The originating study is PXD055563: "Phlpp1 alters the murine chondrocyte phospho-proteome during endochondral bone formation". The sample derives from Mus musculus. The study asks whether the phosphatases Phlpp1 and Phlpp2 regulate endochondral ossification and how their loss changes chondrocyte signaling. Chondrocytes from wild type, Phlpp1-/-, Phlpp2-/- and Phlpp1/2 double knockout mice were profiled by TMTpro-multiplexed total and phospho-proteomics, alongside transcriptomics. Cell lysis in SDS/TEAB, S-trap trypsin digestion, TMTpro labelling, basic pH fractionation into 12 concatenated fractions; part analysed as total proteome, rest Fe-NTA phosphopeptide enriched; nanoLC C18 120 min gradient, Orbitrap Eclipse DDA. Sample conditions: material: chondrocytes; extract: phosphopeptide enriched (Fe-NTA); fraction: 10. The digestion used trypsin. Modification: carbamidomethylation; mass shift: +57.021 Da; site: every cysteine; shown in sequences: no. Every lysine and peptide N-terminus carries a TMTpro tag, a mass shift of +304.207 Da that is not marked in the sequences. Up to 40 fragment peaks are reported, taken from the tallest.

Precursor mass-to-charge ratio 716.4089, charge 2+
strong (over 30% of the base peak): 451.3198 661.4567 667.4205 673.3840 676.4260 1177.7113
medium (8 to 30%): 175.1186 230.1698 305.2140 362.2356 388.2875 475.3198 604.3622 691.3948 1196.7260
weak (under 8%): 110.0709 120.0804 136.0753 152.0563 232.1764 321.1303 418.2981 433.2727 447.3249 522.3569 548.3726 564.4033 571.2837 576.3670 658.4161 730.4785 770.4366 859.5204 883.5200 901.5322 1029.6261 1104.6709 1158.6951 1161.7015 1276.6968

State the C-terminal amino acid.
Lysine, i.e. K.

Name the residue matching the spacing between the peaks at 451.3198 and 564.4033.
Gap of 113.0835 observed, consistent with residue mass 113.0841 for leucine or isoleucine (L/I).

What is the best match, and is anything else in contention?
GLES(ph)PLK
How sure: very high
Close rivals: none close

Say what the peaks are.
whole tag: 305.2140
b1: 362.2356
a2: 447.3249
y1: 451.3198
b2: 475.3198
y2: 564.4033
a3: 576.3670
b3: 604.3622
y3: 661.4567
precursor-H3PO4^2+: 667.4205
b4-H3PO4: 673.3840
y4-H3PO4: 730.4785
b5-H3PO4: 770.4366
y5-H3PO4: 859.5204
b6-H3PO4: 883.5200

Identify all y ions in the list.
y1, y2 and y3.

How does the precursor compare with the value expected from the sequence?
Compared with the calculated m/z (716.4088), the error amounts to +0.1 ppm.

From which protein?
Phosphatidylinositide phosphatase SAC2 (Inpp5f, Q8CDA1), residues 933 to 939.

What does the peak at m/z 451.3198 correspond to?
m/z 451.3198: y1, the last residue (K), charge 1+.